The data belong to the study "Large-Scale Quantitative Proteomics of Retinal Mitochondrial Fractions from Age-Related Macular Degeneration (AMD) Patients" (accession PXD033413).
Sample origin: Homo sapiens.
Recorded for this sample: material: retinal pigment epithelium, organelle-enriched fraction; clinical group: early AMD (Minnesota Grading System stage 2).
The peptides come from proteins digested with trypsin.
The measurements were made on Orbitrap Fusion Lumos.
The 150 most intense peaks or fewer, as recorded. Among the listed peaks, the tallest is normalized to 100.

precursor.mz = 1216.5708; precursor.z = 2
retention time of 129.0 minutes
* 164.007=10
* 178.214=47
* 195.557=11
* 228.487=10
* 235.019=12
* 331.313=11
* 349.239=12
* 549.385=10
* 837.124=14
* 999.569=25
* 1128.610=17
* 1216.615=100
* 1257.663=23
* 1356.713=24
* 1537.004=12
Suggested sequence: [Acetyl]-MEPNDSTSTAVEEPDSLEVLVK
ID confidence: toss-up
Next best: none
Neutral mass: 2431.127 Da
Annotation:
  999.569 y9
  1128.610 y10
  1257.663 y11
  1356.713 y12